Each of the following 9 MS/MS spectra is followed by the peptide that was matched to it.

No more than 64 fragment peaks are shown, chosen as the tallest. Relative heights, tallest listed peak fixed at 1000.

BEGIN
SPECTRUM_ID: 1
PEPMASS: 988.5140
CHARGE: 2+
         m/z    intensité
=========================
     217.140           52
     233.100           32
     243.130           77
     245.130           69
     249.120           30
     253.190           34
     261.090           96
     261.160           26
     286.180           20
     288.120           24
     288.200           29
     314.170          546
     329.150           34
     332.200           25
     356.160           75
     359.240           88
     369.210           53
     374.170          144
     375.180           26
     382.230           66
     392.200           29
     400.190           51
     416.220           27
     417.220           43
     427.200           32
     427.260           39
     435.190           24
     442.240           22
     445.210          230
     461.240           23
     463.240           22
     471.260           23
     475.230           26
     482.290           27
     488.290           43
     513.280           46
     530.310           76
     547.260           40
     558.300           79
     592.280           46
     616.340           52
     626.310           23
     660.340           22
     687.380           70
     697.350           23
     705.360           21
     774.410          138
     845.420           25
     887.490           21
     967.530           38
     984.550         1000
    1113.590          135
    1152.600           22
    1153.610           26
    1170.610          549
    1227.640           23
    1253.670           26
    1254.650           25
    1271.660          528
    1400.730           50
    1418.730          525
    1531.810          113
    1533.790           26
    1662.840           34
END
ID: ALEMLFTGEPISAQEALR
Confidence: 0.99
Share of listed intensity explained: 80% | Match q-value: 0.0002 | Peptide ends: one end was not made by the enzyme | Stretches of unproven order: A1-E3, L17-R18
Peak annotations: 245.130 int(ML); 261.090 int(EM); 261.160 int(LF); 286.180 a3; 288.120 int(TGE); 288.200 y2; 314.170 b3; 359.240 y3; 369.210 int(PISA); 392.200 int(MLF); 427.200 b4-18; 435.190 int(FTGE); 445.210 b4; 471.260 y4-17; 488.290 y4; 558.300 b5; 616.340 y5; 626.310 int(PISAQE); 687.380 y6; 705.360 b6; 774.410 y7; 845.420 b8-18; 887.490 y8; 967.530 y9-17; 984.550 y9; 1113.590 y10; 1152.600 y11-18; 1153.610 y11-18 13C; 1170.610 y11; 1254.650 y12-17; 1271.660 y12; 1400.730 y13-18; 1418.730 y13; 1531.810 y14; 1662.840 y15

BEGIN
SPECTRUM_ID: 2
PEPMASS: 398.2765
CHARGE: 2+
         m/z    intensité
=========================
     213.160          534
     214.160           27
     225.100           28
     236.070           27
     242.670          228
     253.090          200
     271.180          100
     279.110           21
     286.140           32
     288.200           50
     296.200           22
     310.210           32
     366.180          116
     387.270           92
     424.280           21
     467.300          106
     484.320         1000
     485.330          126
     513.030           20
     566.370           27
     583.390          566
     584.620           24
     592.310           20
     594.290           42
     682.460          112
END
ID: LVVPVIR
Confidence: 0.99
Share of listed intensity explained: 80% | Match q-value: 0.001 | Organism: Rattus norvegicus | Peptide ends: one end was not made by the enzyme | Stretches of unproven order: I6-R7
Peak annotations: 213.160 b2; 242.670 y4^2; 271.180 y2-17; 288.200 y2; 310.210 int(PVI); 387.270 y3; 467.300 y4-17; 484.320 y4; 566.370 y5-17; 583.390 y5; 682.460 y6

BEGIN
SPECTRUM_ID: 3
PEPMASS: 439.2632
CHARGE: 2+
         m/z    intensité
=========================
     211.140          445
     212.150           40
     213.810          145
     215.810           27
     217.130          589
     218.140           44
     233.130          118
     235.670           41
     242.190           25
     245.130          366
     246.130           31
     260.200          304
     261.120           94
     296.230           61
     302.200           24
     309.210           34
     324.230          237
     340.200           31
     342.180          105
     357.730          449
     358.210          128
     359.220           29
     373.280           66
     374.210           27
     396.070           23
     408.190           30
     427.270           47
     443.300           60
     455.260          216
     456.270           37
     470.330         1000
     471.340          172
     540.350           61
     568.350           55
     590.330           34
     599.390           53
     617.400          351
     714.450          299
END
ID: YPFPLIK
Confidence: 0.98
Share of listed intensity explained: 62% | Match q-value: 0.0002 | Organism: Rattus norvegicus | Peptide ends: one end was not made by the enzyme | Stretches of unproven order: I6-K7
Peak annotations: 233.130 a2; 235.670 y4^2; 245.130 int(PF); 260.200 y2; 261.120 b2; 324.230 int(PLI); 342.180 int(PFP); 357.730 y6^2; 358.210 int(FPL); 373.280 y3; 408.190 b3; 470.330 y4; 568.350 int(PFPLI); 617.400 y5; 714.450 y6

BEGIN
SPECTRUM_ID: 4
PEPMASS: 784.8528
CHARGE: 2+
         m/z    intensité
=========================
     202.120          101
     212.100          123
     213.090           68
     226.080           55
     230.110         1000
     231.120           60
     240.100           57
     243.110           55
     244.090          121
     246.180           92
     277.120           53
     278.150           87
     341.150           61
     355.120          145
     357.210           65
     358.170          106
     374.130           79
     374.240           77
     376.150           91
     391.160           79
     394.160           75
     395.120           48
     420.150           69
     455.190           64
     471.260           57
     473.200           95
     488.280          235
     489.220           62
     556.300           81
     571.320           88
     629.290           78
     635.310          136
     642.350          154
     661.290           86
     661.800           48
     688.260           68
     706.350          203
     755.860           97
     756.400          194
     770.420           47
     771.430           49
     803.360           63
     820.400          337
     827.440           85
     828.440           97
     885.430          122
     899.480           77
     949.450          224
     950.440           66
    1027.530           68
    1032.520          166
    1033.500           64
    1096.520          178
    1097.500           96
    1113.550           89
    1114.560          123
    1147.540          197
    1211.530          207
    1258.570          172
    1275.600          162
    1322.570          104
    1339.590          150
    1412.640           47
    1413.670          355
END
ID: TQQDFENAM[+15.9949]NQVK
Confidence: 0.99
Share of listed intensity explained: 58% | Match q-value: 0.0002 | Organism: Rattus norvegicus | Peptide ends: one end was not made by the enzyme | Stretches of unproven order: T1-Q2, V12-K13
Peak annotations: 202.120 a2; 212.100 b2-18; 213.090 b2-17; 230.110 b2; 243.110 int(NQ); 244.090 int(QD); 246.180 y2; 341.150 b3-17; 357.210 y3-17; 358.170 b3; 374.240 y3; 391.160 int(QDF); 455.190 b4-18; 471.260 y4-17; 473.200 b4; 488.280 y4; 571.320 y5-64; 635.310 y5; 642.350 y6-64; 661.290 y11-18^2; 661.800 y11-17^2; 706.350 y6; 756.400 y7-64; 803.360 y7-17; 820.400 y7; 949.450 y8; 1096.520 y9; 1211.530 y10; 1322.570 y11-17; 1339.590 y11

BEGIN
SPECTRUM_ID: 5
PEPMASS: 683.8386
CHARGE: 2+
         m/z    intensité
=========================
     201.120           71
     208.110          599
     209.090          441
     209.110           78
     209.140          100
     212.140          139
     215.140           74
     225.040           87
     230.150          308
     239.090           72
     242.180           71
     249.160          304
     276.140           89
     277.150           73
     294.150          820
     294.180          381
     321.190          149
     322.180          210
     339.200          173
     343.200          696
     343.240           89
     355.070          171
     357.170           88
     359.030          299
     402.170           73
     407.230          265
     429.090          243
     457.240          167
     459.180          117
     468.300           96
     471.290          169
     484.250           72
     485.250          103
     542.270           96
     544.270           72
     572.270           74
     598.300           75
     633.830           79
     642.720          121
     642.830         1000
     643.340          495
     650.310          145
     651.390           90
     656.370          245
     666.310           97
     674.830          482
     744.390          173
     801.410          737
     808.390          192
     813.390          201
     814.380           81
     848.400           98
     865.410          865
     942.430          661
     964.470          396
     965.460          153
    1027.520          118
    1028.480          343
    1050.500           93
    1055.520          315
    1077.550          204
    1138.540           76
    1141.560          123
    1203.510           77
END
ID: QPIYGGTNEIM[+15.9949]K
Confidence: 0.99
Share of listed intensity explained: 54% | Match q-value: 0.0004 | Organism: Rattus norvegicus | Peptide ends: one end was not made by the enzyme | Stretches of unproven order: Q1-P2, G6-T7, N8-E9, M11-K12
Peak annotations: 208.110 b2-18; 209.090 b2-17; 230.150 y2-64; 276.140 y2-18; 294.150 y2; 321.190 b3-18; 322.180 b3-17; 339.200 b3; 407.230 y3; 484.250 b4-18; 542.270 b5-17; 598.300 b6-18; 650.310 y5; 674.830 precursor-18^2; 744.390 y7-64; 801.410 y8-64; 808.390 y7; 813.390 b8-18; 814.380 b8-17; 865.410 y8; 942.430 b9-18; 964.470 y9-64; 1028.480 y9; 1055.520 b10-18; 1141.560 y10

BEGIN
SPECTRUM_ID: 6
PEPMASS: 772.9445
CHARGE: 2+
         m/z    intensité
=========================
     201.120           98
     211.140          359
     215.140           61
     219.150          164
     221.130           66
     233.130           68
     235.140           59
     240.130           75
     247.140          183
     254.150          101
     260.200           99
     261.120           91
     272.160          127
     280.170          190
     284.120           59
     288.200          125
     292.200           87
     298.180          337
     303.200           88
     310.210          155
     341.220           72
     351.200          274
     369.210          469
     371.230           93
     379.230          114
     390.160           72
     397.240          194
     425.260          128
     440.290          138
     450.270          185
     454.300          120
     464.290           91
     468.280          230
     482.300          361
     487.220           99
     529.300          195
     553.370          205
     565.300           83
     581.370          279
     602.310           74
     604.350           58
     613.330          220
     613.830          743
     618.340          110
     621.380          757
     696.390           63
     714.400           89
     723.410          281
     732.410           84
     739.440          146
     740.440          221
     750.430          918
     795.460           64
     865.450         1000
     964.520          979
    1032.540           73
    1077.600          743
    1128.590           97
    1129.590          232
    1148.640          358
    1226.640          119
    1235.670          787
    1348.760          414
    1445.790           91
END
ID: VPLSALVDEPVHIR
Confidence: 0.99
Share of listed intensity explained: 63% | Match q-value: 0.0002 | Organism: Rattus norvegicus | Peptide ends: one end was not made by the enzyme | Stretches of unproven order: P10-V11, I13-R14
Peak annotations: 254.150 int(LSA-18); 272.160 int(LSA); 288.200 y2; 292.200 b3-18; 310.210 b3; 369.210 int(PLSA); 371.230 int(SALV); 379.230 b4-18; 397.240 b4; 425.260 y3; 450.270 b5-18; 468.280 b5; 553.370 a6; 581.370 b6; 604.350 y5-17; 618.340 y11^2; 621.380 y5; 714.400 y13-18^2; 723.410 y13^2; 732.410 y6-18; 750.430 y6; 795.460 b8; 865.450 y7; 964.520 y8; 1077.600 y9; 1148.640 y10; 1235.670 y11; 1348.760 y12; 1445.790 y13

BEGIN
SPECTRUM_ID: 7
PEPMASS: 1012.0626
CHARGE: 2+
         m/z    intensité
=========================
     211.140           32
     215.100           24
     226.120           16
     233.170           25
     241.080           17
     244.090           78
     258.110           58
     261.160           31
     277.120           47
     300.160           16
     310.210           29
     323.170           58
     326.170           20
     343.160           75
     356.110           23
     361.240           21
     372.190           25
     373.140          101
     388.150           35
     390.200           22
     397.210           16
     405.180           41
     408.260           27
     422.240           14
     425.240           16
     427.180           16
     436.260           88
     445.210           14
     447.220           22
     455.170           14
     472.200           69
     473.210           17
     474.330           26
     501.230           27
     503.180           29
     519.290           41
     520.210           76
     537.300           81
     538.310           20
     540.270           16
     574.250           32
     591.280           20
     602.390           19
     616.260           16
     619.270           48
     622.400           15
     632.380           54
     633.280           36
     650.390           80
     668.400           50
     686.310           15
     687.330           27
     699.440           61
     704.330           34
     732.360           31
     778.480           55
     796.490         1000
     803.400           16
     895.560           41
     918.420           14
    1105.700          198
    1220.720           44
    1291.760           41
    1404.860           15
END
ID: VDQEFLADPLVPPQLTIK
Confidence: 0.99
Share of listed intensity explained: 72% | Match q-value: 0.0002 | Organism: Rattus norvegicus | Peptide ends: one end was not made by the enzyme | Stretches of unproven order: V1-D2, P9-L10, T16-K18
Peak annotations: 215.100 b2; 226.120 int(PQ); 258.110 int(QE); 261.160 int(FL); 277.120 int(EF); 310.210 int(PLV); 323.170 int(PPQ); 326.170 int(DPL); 343.160 b3; 361.240 y3; 372.190 int(EFL-18); 390.200 int(EFL); 397.210 int(LADP); 422.240 int(VPPQ); 425.240 int(DPLV); 447.220 int(FLAD); 455.170 b4-17; 472.200 b4; 474.330 y4; 537.300 int(PPQLT); 591.280 a5; 602.390 y5; 619.270 b5; 632.380 int(PLVPPQ); 650.390 int(PPQLTI); 699.440 y6; 732.360 b6; 778.480 y7-18; 796.490 y7; 803.400 b7; 895.560 y8; 918.420 b8; 1105.700 y10; 1220.720 y11; 1291.760 y12; 1404.860 y13

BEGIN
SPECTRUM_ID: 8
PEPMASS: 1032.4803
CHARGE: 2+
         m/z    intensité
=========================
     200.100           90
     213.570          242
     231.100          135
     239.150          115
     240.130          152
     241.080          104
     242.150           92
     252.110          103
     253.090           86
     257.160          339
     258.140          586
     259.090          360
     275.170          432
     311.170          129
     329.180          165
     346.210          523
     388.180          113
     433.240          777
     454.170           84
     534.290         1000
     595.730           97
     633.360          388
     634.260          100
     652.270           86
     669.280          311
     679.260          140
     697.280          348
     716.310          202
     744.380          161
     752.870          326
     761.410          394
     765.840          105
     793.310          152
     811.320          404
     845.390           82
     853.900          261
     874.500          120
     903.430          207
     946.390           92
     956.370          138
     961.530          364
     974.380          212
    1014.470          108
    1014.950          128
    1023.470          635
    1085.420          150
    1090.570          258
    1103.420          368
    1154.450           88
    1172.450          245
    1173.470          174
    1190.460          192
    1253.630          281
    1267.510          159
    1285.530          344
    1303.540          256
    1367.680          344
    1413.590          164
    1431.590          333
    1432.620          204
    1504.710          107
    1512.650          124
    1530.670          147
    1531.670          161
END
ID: EEVSDHNYESIQVTSAQK
Confidence: 0.99
Share of listed intensity explained: 89% | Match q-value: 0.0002 | Organism: Rattus norvegicus | Peptide ends: one end was not made by the enzyme | Stretches of unproven order: S4-D5, Q17-K18
Peak annotations: 231.100 a2; 241.080 b2-18; 242.150 int(IQ); 252.110 int(HN); 253.090 int(DH); 257.160 y2-18; 258.140 y2-17; 259.090 b2; 275.170 y2; 329.180 y3-17; 346.210 y3; 388.180 int(TSAQ); 433.240 y4; 454.170 int(SDHN); 534.290 y5; 595.730 b10^2; 633.360 y6; 652.270 b11^2; 669.280 a6; 679.260 b6-18; 697.280 b6; 716.310 b12^2; 744.380 y7-17; 752.870 y13^2; 761.410 y7; 765.840 b13^2; 793.310 b7-18; 811.320 b7; 845.390 y15-17^2; 853.900 y15^2; 874.500 y8; 903.430 y16^2; 946.390 a8; 956.370 b8-18; 961.530 y9; 974.380 b8; 1023.470 precursor-18^2; 1085.420 b9-18; 1090.570 y10; 1103.420 b9; 1172.450 b10-18; 1190.460 b10; 1253.630 y11; 1285.530 b11-18; 1303.540 b11; 1367.680 y12; 1413.590 b12-18; 1431.590 b12; 1504.710 y13; 1512.650 b13-18; 1530.670 b13; 1531.670 b13 13C

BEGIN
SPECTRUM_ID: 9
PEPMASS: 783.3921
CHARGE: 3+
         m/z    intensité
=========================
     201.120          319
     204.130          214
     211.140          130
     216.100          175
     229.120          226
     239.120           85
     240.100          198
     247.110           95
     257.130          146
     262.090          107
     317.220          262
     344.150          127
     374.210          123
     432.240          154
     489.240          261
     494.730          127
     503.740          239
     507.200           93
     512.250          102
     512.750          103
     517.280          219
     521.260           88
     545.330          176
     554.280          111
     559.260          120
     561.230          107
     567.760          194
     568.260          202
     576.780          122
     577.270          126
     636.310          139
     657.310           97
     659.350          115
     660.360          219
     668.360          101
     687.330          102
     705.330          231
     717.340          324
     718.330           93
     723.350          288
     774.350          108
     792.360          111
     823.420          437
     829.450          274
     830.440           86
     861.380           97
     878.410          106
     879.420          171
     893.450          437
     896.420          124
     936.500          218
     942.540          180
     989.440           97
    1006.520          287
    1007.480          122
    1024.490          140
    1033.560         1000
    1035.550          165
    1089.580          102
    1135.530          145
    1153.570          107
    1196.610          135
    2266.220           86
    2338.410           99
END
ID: QQIHSQSSQQYPLYDLDLGK
Confidence: 0.99
Share of listed intensity explained: 49% | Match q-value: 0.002 | Organism: Rattus norvegicus | Peptide ends: one end was not made by the enzyme | Stretches of unproven order: Q1-S8, L18-K20
Peak annotations: 216.100 int(SQ); 229.120 int(DL); 240.100 b2-17; 317.220 y3; 374.210 int(YPL); 432.240 y4; 503.740 b9-18^2; 512.750 b9^2; 517.280 y9^2; 545.330 y5; 567.760 b10-18^2; 568.260 b10-17^2; 576.780 b10^2; 577.270 b5-17; 660.360 y6; 705.330 b6-17; 792.360 b7-17; 823.420 y7; 878.410 b8-18; 896.420 b8; 936.500 y8; 1007.480 b17-18^2; 1024.490 b9; 1033.560 y9; 1135.530 b10-17; 1196.610 y10

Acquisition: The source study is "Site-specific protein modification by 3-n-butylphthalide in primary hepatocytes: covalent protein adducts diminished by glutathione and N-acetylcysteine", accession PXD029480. Organism(s): Rattus norvegicus. The study compares the hepatotoxicity of 3-n-butylphthalide and its major metabolites in primary human and rat hepatocytes, and maps covalent protein adducts formed by the reactive metabolite 3-OH-NBP. It also tests whether glutathione or N-acetylcysteine reduces these adducts. The single deposited run appears to be a control sample from rat hepatocytes. The protease used was trypsin. The peptides were measured on Q Exactive HF-X.